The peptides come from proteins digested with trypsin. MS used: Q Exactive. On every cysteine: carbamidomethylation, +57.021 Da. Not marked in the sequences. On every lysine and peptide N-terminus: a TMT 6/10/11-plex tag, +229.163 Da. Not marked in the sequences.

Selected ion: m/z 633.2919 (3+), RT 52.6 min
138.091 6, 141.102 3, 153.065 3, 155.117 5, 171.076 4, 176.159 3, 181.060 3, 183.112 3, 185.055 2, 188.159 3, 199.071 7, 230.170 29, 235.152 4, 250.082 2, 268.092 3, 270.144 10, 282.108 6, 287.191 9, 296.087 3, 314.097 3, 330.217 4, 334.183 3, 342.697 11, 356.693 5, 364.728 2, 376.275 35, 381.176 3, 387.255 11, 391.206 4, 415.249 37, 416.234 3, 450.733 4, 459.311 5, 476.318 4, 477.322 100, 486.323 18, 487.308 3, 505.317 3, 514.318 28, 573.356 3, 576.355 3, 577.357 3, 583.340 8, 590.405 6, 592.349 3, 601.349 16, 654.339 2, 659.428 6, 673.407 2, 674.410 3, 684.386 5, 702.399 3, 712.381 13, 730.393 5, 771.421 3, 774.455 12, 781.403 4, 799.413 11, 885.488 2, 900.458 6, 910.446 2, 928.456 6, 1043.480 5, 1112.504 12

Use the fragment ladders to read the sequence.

At charge 3+, a precursor m/z of 633.2919 gives a neutral mass of 1896.854 Da.

Beginning at water plus a proton (19.018), read the y ions from the C-terminus:
y1 376.275: +357.257 = K(+229.16)
y2 477.322: +101.047 = T
y3 590.405: +113.083 = L/I
Subtract the last y ion from the whole peptide (MH+): 1307.46 = a gap, left open

b-ion ladder, read starting at the N-terminus, from a single proton (1.007):
b1 287.191: +286.184 = G with the terminal +229.16
b2 415.249: +128.058 = Q
b3 514.318: +99.069 = V
b4 601.349: +87.031 = S
b5 730.393: +129.044 = E

From b 730.393, y 590.405 and the neutral mass: 578.07 = a gap, left open

The steps fix GQVSE[578.07 Da]LTK, where a mass stands for residues that they leave open. L stands for leucine or isoleucine, which have the same mass.

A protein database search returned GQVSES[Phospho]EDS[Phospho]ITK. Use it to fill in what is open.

S[Phospho]EDS[Phospho] weighs 578.066, for the gap of 578.07.
The whole peptide comes to 1896.852 Da, against 1896.854 measured.

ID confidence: 0.98
Assigned peaks: 376.28 [y1]; 477.32 [y2]; 590.41 [y3]; 287.19 [b1]; 415.25 [b2]; 514.32 [b3]; 601.35 [b4]; 730.39 [b5]; 459.31 [y2-H2O]; 659.43 [y4-H3PO4]; 330.22 [y4-H3PO4 2+]; 774.46 [y5-H3PO4]; 583.34 [b4-H2O]; 712.38 [b5-H2O]; 799.41 [b6-H3PO4]; 928.46 [b7-H3PO4]; 1043.48 [b8-H3PO4]; 387.26 [a2]; 486.32 [a3]; 573.36 [a4]; 702.40 [a5]; 230.17 [cleaved tag]